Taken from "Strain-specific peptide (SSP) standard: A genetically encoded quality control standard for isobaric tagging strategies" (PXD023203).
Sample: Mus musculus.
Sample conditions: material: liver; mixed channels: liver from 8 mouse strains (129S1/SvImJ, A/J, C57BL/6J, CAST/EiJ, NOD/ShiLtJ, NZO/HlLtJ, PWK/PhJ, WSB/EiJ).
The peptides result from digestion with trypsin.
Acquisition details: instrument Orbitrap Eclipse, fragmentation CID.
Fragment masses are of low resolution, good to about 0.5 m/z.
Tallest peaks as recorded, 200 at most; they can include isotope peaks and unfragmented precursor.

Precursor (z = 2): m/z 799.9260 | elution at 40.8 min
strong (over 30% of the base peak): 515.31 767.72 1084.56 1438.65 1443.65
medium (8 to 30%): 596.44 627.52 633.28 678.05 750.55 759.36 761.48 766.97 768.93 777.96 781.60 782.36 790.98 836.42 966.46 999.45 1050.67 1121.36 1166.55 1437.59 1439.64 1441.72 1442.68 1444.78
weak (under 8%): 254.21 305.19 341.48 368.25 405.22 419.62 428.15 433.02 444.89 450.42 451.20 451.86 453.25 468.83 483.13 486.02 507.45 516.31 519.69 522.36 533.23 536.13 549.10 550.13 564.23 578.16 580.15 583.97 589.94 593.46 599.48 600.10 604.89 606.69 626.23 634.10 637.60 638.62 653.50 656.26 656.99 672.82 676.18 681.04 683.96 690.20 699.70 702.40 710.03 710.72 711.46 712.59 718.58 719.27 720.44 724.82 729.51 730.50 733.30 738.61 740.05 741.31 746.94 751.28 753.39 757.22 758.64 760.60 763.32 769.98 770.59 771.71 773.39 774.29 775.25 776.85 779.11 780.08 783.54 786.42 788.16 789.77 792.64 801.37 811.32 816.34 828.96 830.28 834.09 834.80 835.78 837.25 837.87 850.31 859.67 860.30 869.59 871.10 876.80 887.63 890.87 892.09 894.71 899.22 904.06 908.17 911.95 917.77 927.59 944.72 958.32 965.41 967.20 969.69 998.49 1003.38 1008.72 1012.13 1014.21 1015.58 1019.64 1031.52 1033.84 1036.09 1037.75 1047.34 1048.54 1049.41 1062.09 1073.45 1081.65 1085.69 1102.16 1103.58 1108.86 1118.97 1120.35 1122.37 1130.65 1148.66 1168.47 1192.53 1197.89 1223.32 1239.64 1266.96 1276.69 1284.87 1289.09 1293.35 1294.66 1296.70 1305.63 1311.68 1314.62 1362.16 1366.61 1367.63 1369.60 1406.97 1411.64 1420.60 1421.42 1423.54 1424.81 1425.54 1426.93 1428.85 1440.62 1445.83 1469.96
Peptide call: (tmtpro)-QYSQTGDLGGLR (90%)
PTMs: a TMTpro tag on the N-terminus; Formula: C62[13C]7H112N18[15N]2O23; Theoretical neutral mass: 1597.8385 Da; Precursor mass error: -0.6 ppm; Observed mass: 1597.837 Da; Order taken from the database: S3-D7, L8-G10
What each peak is:
- 405.22: a(1)
- 515.31: y(5)
- 516.31: y(5) M+1
- 596.44: b(2)
- 790.98: prec-H2O++
- 1084.56: b(7)
- 1085.69: b(7) M+1
- 1166.55: y(11)
- 1294.66: b(10)-NH3
- 1311.68: b(10)
- 1424.81: b(11)